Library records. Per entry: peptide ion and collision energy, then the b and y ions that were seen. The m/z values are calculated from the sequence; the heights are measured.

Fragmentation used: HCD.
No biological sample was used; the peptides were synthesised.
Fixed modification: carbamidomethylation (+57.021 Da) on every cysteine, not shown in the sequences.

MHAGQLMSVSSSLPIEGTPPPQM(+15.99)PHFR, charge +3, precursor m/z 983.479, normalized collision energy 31
<175.119, 22> [y1]
<269.107, 31> [b2]
<322.187, 5> [y2]
<340.144, 13> [b3]
<464.727, 10> [y7^2+]
<513.253, 62> [y8^2+]
<521.744, 6> [b10^2+]
<525.224, 16> [b5]
<556.299, 23> [y4]
<561.779, 100> [y9^2+]
<638.308, 25> [b6]
<703.334, 9> [y5]
<769.348, 22> [b7]
<810.404, 6> [y14^2+]
<856.380, 11> [b8]
<928.446, 28> [y7]
<955.449, 23> [b9]
<1025.499, 40> [y8]
<1042.481, 10> [b10]
<1122.551, 73> [y9]
<1123.551, 54> [b22^2+]
<1129.513, 7> [b11]
<1223.599, 6> [y10]
<1280.620, 12> [y11]
<1329.629, 29> [b13]
<1539.766, 4> [b15]
<1619.800, 10> [y14]

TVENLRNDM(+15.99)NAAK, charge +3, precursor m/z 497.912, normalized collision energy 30
<147.113, 13> [y1]
<201.123, 21> [b2]
<218.150, 8> [y2]
<289.187, 4> [y3]
<468.222, 2> [y8^2+]
<524.764, 4> [y9^2+]
<550.265, 6> [y5]
<581.785, 12> [y10^2+]
<637.793, 13> [b11^2+]
<646.307, 100> [y11^2+]
<695.841, 17> [y12^2+]

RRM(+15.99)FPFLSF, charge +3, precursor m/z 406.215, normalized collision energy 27
<166.086, 100> [y1]
<230.626, 2> [b3^2+]
<253.118, 37> [y2]
<304.160, 9> [b4^2+]
<352.687, 3> [b5^2+]
<426.221, 88> [b6^2+]
<460.245, 2> [b3]
<482.763, 69> [b7^2+]
<526.279, 70> [b8^2+]
<851.435, 4> [b6]

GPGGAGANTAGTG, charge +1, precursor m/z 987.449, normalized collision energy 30
<155.081, 15> [b2]
<212.103, 14> [b3]
<234.108, 7> [y3]
<269.124, 32> [b4]
<305.146, 8> [y4]
<340.162, 81> [b5]
<397.183, 100> [b6]
<406.193, 21> [y5]
<468.220, 97> [b7]
<582.263, 79> [b8]
<591.273, 12> [y7]
<683.311, 47> [b9]
<754.348, 59> [b10]
<776.353, 27> [y10]
<811.369, 24> [b11]
<833.375, 23> [y11]
<912.417, 27> [b12]
<930.428, 28> [y12]

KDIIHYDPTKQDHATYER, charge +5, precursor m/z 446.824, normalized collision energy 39
<175.119, 100> [y1]
<244.129, 8> [b2]
<304.162, 15> [y2]
<357.213, 7> [b3]
<388.688, 7> [y6^2+]
<443.227, 9> [b7^2+]
<447.238, 76> [b11^3+]
<449.221, 5> [y11^3+]
<467.225, 24> [y3]
<542.277, 7> [b9^2+]
<568.273, 33> [y4]
<574.278, 5> [y9^2+]
<606.325, 5> [b10^2+]
<607.356, 6> [b5]
<639.310, 33> [y5]
<776.369, 15> [y6]
<796.397, 27> [b13^2+]
<891.396, 11> [y7]

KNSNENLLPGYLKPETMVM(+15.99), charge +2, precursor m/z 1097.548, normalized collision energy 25
<166.053, 4> [y1]
<265.122, 4> [y2]
<497.210, 3> [y4]
<573.263, 5> [b5]
<723.305, 35> [y6]
<800.390, 13> [b7]
<849.446, 4> [b15^2+]
<851.400, 13> [y7]
<899.970, 4> [b16^2+]
<913.474, 100> [b8]
<964.484, 6> [y8]
<965.491, 9> [b17^2+]
<1015.025, 29> [b18^2+]
<1184.569, 5> [y10]
<1230.611, 6> [b11]
<1281.622, 80> [y11]
<1343.695, 9> [b12]
<1394.706, 10> [y12]
<1471.790, 15> [b13]
<1621.833, 4> [y14]

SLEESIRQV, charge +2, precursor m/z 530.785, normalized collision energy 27
<118.086, 2> [y1]
<201.123, 49> [b2]
<246.145, 4> [y2]
<330.166, 14> [b3]
<402.246, 20> [y3]
<430.727, 3> [y7^2+]
<459.209, 4> [b4]
<487.269, 3> [y8^2+]
<515.330, 11> [y4]
<546.241, 2> [b5]
<602.362, 39> [y5]
<731.405, 53> [y6]
<815.426, 7> [b7]
<860.447, 100> [y7]
<943.484, 3> [b8]

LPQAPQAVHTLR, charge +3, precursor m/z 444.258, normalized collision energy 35
<175.119, 24> [y1]
<211.144, 10> [b2]
<263.658, 27> [y4^2+]
<288.203, 8> [y2]
<313.193, 4> [y5^2+]
<339.203, 2> [b3]
<348.711, 4> [y6^2+]
<389.251, 33> [y3]
<412.741, 11> [y7^2+]
<461.267, 100> [y8^2+]
<496.785, 38> [y9^2+]
<507.293, 2> [b5]
<526.310, 67> [y4]
<560.815, 6> [y10^2+]
<609.341, 5> [y11^2+]
<625.378, 23> [y5]
<635.351, 5> [b6]
<696.415, 36> [y6]
<706.388, 2> [b7]
<824.474, 16> [y7]
<921.526, 40> [y8]
<992.564, 10> [y9]
<1120.622, 1> [y10]

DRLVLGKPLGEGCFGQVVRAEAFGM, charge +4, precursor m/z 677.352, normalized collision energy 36
<150.058, 100> [y1]
<207.080, 81> [y2]
<272.135, 5> [b2]
<354.148, 10> [y3]
<385.219, 3> [b3]
<425.185, 1> [y4]
<440.274, 6> [b8^2+]
<484.288, 15> [b4]
<496.816, 6> [b9^2+]
<525.327, 3> [b10^2+]
<589.848, 8> [b11^2+]
<597.372, 22> [b5]
<618.359, 6> [b12^2+]
<654.393, 11> [b6]
<694.714, 9> [b19^3+]
<698.374, 16> [b13^2+]
<718.393, 5> [b20^3+]
<761.407, 54> [b21^3+]
<771.909, 7> [b14^2+]
<781.366, 4> [y7]
<782.488, 26> [b7]
<785.086, 55> [b22^3+]
<800.419, 4> [b15^2+]
<812.424, 1> [y23^3+]
<834.109, 9> [b23^3+]
<853.116, 8> [b24^3+]
<864.448, 8> [b16^2+]
<864.458, 8> [y24^3+]
<880.435, 11> [y8]
<913.983, 2> [b17^2+]
<963.517, 2> [b18^2+]
<979.503, 6> [y9]
<992.625, 2> [b9]
<1107.562, 2> [y10]
<1141.607, 4> [b21^2+]
<1164.583, 2> [y11]
<1177.126, 9> [b22^2+]

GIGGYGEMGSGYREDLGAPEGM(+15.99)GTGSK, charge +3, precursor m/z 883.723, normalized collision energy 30
<147.113, 7> [y1]
<171.113, 51> [b2]
<228.134, 21> [b3]
<234.145, 8> [y2]
<285.156, 26> [b4]
<291.166, 19> [y3]
<392.214, 12> [y4]
<440.197, 69> [y9^2+]
<448.219, 15> [b5]
<449.235, 29> [y5]
<475.716, 6> [y10^2+]
<505.241, 3> [b6]
<596.271, 4> [y6]
<618.282, 2> [y13^2+]
<634.283, 6> [b7]
<653.292, 30> [y7]
<760.854, 6> [y15^2+]
<765.320, 14> [b15^2+]
<765.324, 14> [b8]
<782.335, 10> [y8]
<821.862, 2> [b16^2+]
<842.386, 3> [y16^2+]
<850.373, 3> [b17^2+]
<870.896, 12> [y17^2+]
<879.388, 100> [y9]
<914.413, 12> [y18^2+]
<934.418, 8> [b19^2+]
<942.923, 47> [y19^2+]
<950.425, 11> [y10]
<1007.446, 29> [y11]
<1008.443, 54> [y20^2+]
<1072.965, 10> [y21^2+]
<1101.476, 49> [y22^2+]
<1120.530, 13> [y12]
<1180.002, 10> [b24^2+]
<1183.007, 8> [y23^2+]
<1208.513, 65> [b25^2+]
<1211.518, 4> [y24^2+]
<1235.557, 3> [y13]
<1240.029, 23> [y25^2+]
<1296.571, 3> [y26^2+]
<1364.600, 3> [y14]
<1770.775, 3> [b18]

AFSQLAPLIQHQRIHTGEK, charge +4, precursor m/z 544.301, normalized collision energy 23
<147.113, 3> [y1]
<219.113, 32> [b2]
<306.145, 6> [b3]
<434.203, 4> [b4]
<484.767, 2> [y8^2+]
<519.627, 36> [y13^3+]
<543.306, 54> [y14^3+]
<547.287, 8> [b5]
<553.297, 4> [y9^2+]
<580.993, 30> [b15^3+]
<581.000, 30> [y15^3+]
<617.326, 5> [y10^2+]
<623.687, 12> [y16^3+]
<652.697, 100> [y17^3+]
<673.868, 7> [y11^2+]
<684.367, 2> [y6]
<701.720, 4> [y18^3+]
<730.410, 3> [y12^2+]
<778.936, 59> [y13^2+]
<814.455, 31> [y14^2+]
<870.986, 36> [b15^2+]
<870.997, 36> [y15^2+]

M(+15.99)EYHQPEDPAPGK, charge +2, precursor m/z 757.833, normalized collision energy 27
<147.113, 5> [y1]
<204.134, 4> [y2]
<277.085, 4> [b2]
<301.187, 100> [y3]
<372.224, 2> [y4]
<440.149, 7> [b3]
<469.277, 95> [y5]
<523.698, 2> [b8^2+]
<538.262, 4> [y10^2+]
<577.208, 11> [b4]
<584.304, 4> [y6]
<619.794, 9> [y11^2+]
<705.266, 38> [b5]
<810.399, 34> [y8]
<931.361, 5> [b7]
<938.458, 6> [y9]
<1046.388, 77> [b8]
<1075.517, 7> [y10]
<1214.478, 39> [b10]
<1238.580, 2> [y11]
<1367.623, 2> [y12]

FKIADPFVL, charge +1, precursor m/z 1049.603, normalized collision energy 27
<276.171, 11> [b2]
<389.255, 10> [b3]
<460.292, 8> [b4]
<475.292, 38> [y4]
<575.319, 100> [b5]
<590.318, 7> [y5]
<819.440, 26> [b7]
<918.508, 76> [b8]